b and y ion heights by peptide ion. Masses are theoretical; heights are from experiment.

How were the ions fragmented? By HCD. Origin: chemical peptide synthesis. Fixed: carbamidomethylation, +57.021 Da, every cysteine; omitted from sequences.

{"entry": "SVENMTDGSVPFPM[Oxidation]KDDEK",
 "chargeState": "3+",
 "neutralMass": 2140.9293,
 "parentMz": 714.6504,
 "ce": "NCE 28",
 "peaks": {"147.113": [7, "y1"],"187.108": [77, "b2"],"276.155": [28, "y2"],"316.150": [17, "b3"],"391.182": [5, "y3"],"430.193": [12, "b4"],"439.700": [9, "y7++"],"506.209": [2, "y4"],"513.234": [4, "y8++"],"561.234": [8, "b5"],"561.760": [31, "y9++"],"611.295": [8, "y10++"],"634.304": [2, "y5"],"683.321": [29, "y12++"],"740.835": [31, "y13++"],"791.359": [63, "y14++"],"834.330": [3, "b8"],"856.879": [37, "y15++"],"878.392": [28, "y7"],"913.900": [61, "y16++"],"933.898": [2, "b17++"],"978.422": [100, "y17++"],"1025.461": [4, "y8"],"1122.514": [51, "y9"],"1221.582": [4, "y10"],"1365.635": [2, "y12"]}}

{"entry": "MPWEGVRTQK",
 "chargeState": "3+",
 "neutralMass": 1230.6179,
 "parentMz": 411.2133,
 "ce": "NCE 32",
 "peaks": {"147.113": [16, "y1"],"229.101": [3, "b2"],"275.171": [1, "y2"],"316.198": [1, "y5++"],"344.709": [9, "y6++"],"376.219": [5, "y3"],"409.230": [18, "y7++"],"415.180": [2, "b3"],"428.710": [1, "b7++"],"502.270": [53, "y8++"],"532.320": [9, "y4"],"544.222": [1, "b4"],"550.796": [49, "y9++"],"601.244": [1, "b5"],"631.389": [5, "y5"],"688.410": [77, "y6"],"817.453": [100, "y7"],"1003.532": [49, "y8"]}}

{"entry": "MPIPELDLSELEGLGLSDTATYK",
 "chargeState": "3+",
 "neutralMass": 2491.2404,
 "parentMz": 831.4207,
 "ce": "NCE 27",
 "peaks": {"147.113": [15, "y1"],"342.185": [24, "b3"],"785.368": [19, "y7"],"898.452": [15, "y8"],"909.475": [18, "b8"],"955.473": [45, "y9"],"1125.550": [100, "b10"],"1238.634": [17, "b11"],"1424.698": [43, "b13"]}}

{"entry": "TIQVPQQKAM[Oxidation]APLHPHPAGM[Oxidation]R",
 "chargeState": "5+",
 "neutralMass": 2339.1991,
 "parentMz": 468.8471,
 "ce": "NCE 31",
 "peaks": {"175.119": [8, "y1"],"215.139": [35, "b2"],"274.136": [29, "y5++"],"342.666": [7, "y6++"],"343.198": [14, "b3"],"376.863": [2, "y10+++"],"379.176": [8, "y3"],"391.192": [46, "y7++"],"450.213": [10, "y4"],"515.931": [2, "y14+++"],"547.266": [100, "y5"],"564.790": [20, "y10++"],"600.309": [11, "y11++"],"601.303": [17, "y16+++"],"633.654": [78, "y17+++"],"666.677": [3, "y18+++"],"673.826": [8, "y12++"],"684.325": [9, "y6"],"709.345": [22, "y13++"],"773.393": [14, "y14++"],"781.377": [53, "y7"],"837.422": [8, "y15++"],"918.436": [2, "y8"],"981.523": [8, "b18++"]}}

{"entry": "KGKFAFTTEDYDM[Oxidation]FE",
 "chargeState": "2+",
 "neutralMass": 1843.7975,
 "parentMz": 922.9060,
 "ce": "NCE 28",
 "peaks": {"148.060": [27, "y1"],"186.124": [54, "b2"],"295.129": [84, "y2"],"314.219": [24, "b3"],"442.164": [48, "y3"],"532.324": [35, "b5"],"679.393": [71, "b6"],"702.328": [100, "b12++"],"775.845": [87, "b13++"],"1010.531": [46, "b9"],"1125.557": [67, "b10"],"1288.621": [46, "b11"],"1403.648": [51, "b12"],"1550.683": [30, "b13"]}}

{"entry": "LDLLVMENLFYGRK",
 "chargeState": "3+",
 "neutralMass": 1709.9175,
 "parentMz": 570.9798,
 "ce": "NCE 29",
 "peaks": {"147.113": [7, "y1"],"229.118": [57, "b2"],"342.202": [57, "b3"],"513.772": [20, "y8++"],"523.299": [12, "y4"],"579.292": [62, "y9++"],"628.826": [100, "y10++"],"670.367": [37, "y5"],"685.368": [47, "y11++"],"741.911": [55, "y12++"],"783.451": [9, "y6"],"799.424": [50, "y13++"],"897.494": [22, "y7"],"1026.537": [23, "y8"],"1157.577": [34, "y9"]}}

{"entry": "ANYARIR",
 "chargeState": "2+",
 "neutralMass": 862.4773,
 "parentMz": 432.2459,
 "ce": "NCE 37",
 "peaks": {"175.119": [100, "y1"],"186.087": [34, "b2"],"288.203": [14, "y2"],"349.151": [8, "b3"],"396.727": [10, "y6++"],"576.289": [12, "b5"]}}

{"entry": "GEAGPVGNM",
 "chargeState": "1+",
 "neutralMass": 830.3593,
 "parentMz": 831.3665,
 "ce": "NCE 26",
 "peaks": {"258.108": [3, "b3"],"264.101": [2, "y2"],"315.130": [9, "b4"],"321.123": [7, "y3"],"412.183": [6, "b5"],"420.191": [3, "y4"],"511.251": [86, "b6"],"517.244": [100, "y5"],"568.273": [38, "b7"],"574.265": [92, "y6"],"645.302": [56, "y7"],"682.315": [45, "b8"]}}

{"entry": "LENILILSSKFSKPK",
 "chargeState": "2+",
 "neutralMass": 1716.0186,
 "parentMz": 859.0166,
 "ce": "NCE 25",
 "peaks": {"147.113": [13, "y1"],"244.166": [100, "y2"],"357.177": [46, "b3"],"470.261": [52, "b4"],"583.345": [54, "b5"],"696.429": [32, "b6"],"737.953": [28, "y13++"],"802.475": [18, "y14++"],"809.513": [17, "b7"],"821.488": [31, "y7"],"908.520": [68, "y8"],"1021.604": [86, "y9"],"1134.688": [83, "y10"],"1247.772": [62, "y11"],"1473.868": [63, "b13"]}}

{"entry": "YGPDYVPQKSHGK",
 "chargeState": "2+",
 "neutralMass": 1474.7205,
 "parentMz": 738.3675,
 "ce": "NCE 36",
 "peaks": {"147.113": [1, "y1"],"204.134": [7, "y2"],"221.092": [2, "b2"],"341.193": [11, "y3"],"391.219": [7, "y7++"],"428.225": [17, "y4"],"433.172": [14, "b4"],"556.320": [9, "y5"],"596.235": [1, "b5"],"628.325": [6, "y11++"],"656.836": [3, "y12++"],"781.432": [100, "y7"],"880.500": [15, "y8"],"1043.563": [8, "y9"],"1158.590": [5, "y10"]}}

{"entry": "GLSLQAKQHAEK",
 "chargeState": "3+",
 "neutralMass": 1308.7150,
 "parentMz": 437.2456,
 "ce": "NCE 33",
 "peaks": {"147.113": [20, "y1"],"171.113": [24, "b2"],"258.145": [15, "b3"],"276.155": [10, "y2"],"347.193": [14, "y3"],"370.706": [2, "y6++"],"406.225": [7, "y7++"],"470.254": [12, "y8++"],"484.251": [18, "y4"],"526.796": [18, "y9++"],"570.312": [100, "y10++"],"612.310": [12, "y5"],"740.405": [19, "y6"],"811.442": [32, "y7"],"939.501": [15, "y8"]}}